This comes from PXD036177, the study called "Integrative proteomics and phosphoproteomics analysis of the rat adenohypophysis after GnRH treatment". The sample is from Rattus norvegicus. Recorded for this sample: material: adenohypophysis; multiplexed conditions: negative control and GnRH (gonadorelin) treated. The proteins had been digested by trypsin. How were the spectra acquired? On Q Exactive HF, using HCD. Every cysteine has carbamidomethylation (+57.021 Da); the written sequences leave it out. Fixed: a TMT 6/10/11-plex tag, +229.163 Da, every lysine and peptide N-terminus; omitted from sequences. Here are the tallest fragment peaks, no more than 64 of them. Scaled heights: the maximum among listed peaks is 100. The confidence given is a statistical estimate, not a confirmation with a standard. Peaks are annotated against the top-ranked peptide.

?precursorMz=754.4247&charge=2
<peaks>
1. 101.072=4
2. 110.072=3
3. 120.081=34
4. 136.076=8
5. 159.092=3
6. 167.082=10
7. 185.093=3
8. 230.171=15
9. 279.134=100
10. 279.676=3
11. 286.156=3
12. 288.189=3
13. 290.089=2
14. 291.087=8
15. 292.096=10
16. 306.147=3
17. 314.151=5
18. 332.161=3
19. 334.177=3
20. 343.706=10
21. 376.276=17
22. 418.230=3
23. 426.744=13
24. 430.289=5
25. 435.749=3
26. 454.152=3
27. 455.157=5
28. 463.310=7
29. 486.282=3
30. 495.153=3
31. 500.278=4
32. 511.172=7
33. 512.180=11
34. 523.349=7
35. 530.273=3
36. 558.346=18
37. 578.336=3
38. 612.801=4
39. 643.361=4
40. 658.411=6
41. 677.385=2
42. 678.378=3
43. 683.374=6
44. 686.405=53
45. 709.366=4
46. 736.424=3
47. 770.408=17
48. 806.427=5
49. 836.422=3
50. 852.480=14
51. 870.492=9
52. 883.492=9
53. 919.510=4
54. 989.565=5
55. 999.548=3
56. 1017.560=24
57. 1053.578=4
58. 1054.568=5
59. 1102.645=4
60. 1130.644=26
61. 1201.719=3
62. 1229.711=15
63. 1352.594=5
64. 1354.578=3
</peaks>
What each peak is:
y2 +PY 279.134
b2 +SL 430.289
b3 +Q 558.346
b4 +Q 686.405
b6 +PS 870.492
b7 +F 1017.560
b8 +L 1130.644
b9 +V 1229.711
b6-H2O 852.480
b7-H2O 999.548
a4 658.411
a7 989.565
a8 1102.645
a9 1201.719
internal PS-H2O 167.082
internal PS 185.093
internal PSF-H2O 314.151
internal PSF 332.161
Q immonium 101.072
F immonium 120.081
Y immonium 136.076
whole tag 230.171
Best hit: SLQQPSFLVPY
Confidence: 99%
PTMs: only the fixed ones
Molecular formula: C69[13C]4H111N14[15N]O19
Precursor error: +4.2 ppm
Cleavages seen: 7 of 10
Termini: one end was not made by the enzyme
Order not shown by the fragments: S1-L2, P5-S6, P10-Y11